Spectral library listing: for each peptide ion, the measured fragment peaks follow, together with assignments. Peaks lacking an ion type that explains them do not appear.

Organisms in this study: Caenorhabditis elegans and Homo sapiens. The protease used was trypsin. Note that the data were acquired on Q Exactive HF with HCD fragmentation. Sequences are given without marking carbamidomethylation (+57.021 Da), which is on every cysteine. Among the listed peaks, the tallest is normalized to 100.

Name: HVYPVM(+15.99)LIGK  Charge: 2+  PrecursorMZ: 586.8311
[84.0815:21] [immonium K-NH3]
[86.0971:100] [immonium L/I]
[110.0717:63] [immonium H]
[129.1026:32] [y1-H2O]
[130.0864:20] [y1-NH3]
[136.0756:21] [immonium Y]
[147.1129:31] [y1]
[169.1337:11] [int(PV-CO)]
[171.1125:6] [int(IG)]
[186.1242:7] [y2-H2O]
[187.1075:5] [y2-NH3]
[197.1288:14] [int(PV)]
[204.1349:22] [y2]
[209.1401:65] [a2]
[237.1348:44] [b2]
[317.2179:6] [y3]
[344.1638:8] [int(PVM(+15.99))]
[372.1786:13] [b6²⁺]
[382.1876:19] [b3-H2O]
[400.1984:11] [b3]
[457.2502:9] [int(PVM(+15.99)L)]
[596.3201:9] [b5]
[709.4573:7] [y7-CH4SO]
[773.4534:7] [y7]
[872.5236:13] [y8-CH4SO]
[936.5227:8] [y8]
Match probability: 0.99

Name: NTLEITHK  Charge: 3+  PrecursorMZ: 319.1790
[74.0607:22] [y1²⁺]
[84.0450:13] [immonium E-H2O]
[84.0815:26] [immonium K-NH3]
[86.0971:100] [immonium L/I]
[87.0559:35] [a1]
[102.0556:11] [immonium E]
[110.0717:52] [immonium H]
[129.1024:19] [y1-H2O]
[130.0865:17] [y1-NH3]
[147.1128:27] [y1]
[187.1443:27] [int(TL-CO)]
[188.1031:10] [a2]
[193.1147:6] [y3²⁺]
[197.1287:44] [int(TL-H2O)]
[211.1189:5] [int(TH-CO)]
[215.1393:20] [int(TL)]
[225.1235:16] [int(LE-H2O)]
[239.1141:26] [int(TH)]
[243.1341:7] [int(LE)]
[249.6550:6] [y4²⁺]
[266.1615:16] [y2-H2O]
[284.1717:30] [y2]
[305.1712:60] [y5-H2O²⁺]
[367.2070:8] [y3-H2O]
[385.2199:30] [y3]
[481.2399:7] [int(EITH)]
[498.3033:12] [y4]
[609.3347:6] [y5-H2O]
[627.3453:11] [y5]
Match probability: 0.99

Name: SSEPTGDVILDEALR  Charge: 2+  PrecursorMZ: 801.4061
[157.0610:39] [b2-H2O]
[175.0728:17] [b2]
[175.1193:100] [y1]
[274.1037:19] [int(TGD)]
[286.1045:35] [b3-H2O]
[359.2410:21] [y3]
[371.1559:54] [int(PTGD)]
[470.2285:22] [int(PTGDV)]
[488.2834:44] [y4]
[603.3145:37] [y5]
[649.8529:79] [y12²⁺]
[716.3970:78] [y6]
[829.4816:84] [y7]
[928.5497:49] [y8]
[1043.5831:25] [y9]
[1100.5970:80] [y10]
[1201.6415:58] [y11]
[1298.6974:95] [y12]
Match probability: 0.99

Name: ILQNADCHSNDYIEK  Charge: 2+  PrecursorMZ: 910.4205
[129.1026:65] [y1-H2O]
[130.0864:26] [y1-NH3]
[136.0757:38] [immonium Y]
[147.1127:58] [y1]
[199.1801:100] [a2]
[227.1754:38] [b2]
[242.1490:28] [int(LQ)]
[243.1093:27] [int(QN)]
[258.1447:100] [y2-H2O]
[276.1550:72] [y2]
[355.2342:20] [b3]
[389.2383:20] [y3]
[552.3016:32] [y4]
[676.2747:16] [y11²⁺]
[788.3194:25] [y13-H2O²⁺]
[788.8139:38] [y13-NH3²⁺]
[853.8674:19] [y14²⁺]
[868.4072:25] [y7]
[1005.4539:18] [y8]
[1165.5074:21] [y9]
[1268.5383:22] [b11]
[1280.5236:19] [y10]
[1431.5790:29] [b12]
[1465.5801:21] [y12]
Match probability: 0.99